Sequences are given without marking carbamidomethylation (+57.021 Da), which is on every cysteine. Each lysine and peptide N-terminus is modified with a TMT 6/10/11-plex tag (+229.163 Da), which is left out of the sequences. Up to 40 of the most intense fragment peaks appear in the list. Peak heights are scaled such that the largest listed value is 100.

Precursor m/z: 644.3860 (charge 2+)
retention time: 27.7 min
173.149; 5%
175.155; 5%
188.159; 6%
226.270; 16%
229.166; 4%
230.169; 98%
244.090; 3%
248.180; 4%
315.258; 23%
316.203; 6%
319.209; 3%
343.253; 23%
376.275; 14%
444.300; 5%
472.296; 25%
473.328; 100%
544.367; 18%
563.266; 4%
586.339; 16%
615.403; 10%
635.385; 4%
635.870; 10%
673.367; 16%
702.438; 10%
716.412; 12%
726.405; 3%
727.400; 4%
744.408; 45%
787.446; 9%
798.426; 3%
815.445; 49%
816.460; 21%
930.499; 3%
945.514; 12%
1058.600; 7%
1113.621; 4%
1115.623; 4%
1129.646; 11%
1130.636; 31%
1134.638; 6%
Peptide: LENSAAPK
Certainty: 0.99
Not ruled out: none
Elemental formula: C51[13C]8H100N12[15N]2O17
Error: -2.0 ppm
Share of listed intensity explained: 77%
Protein's organism: Homo sapiens
Neutral mass: 1286.757 Da
Ion assignments: 230.169 (cleaved tag); 244.090 (int EN); 315.258 (a1); 343.253 (b1); 376.275 (y1); 444.300 (a2); 472.296 (b2); 473.328 (y2); 544.367 (y3); 586.339 (b3); 615.403 (y4); 635.385 (prec-H2O++); 635.870 (prec-NH3++); 673.367 (b4); 702.438 (y5); 716.412 (a5); 744.408 (b5); 787.446 (a6); 798.426 (b6-NH3); 815.445 (b6); 945.514 (y7)

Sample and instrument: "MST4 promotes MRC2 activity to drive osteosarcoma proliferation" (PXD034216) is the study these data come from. Taxon: Homo sapiens. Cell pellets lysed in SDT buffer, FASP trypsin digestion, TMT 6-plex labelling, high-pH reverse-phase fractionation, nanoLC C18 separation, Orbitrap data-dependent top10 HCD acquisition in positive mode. Conditions of this sample: strain: SaOS-2; material: osteosarcoma cells; tmt mix: MST4 overexpression and empty vector control, three replicates each. Cleavage enzyme: trypsin. Run on Orbitrap Fusion, fragmented with HCD.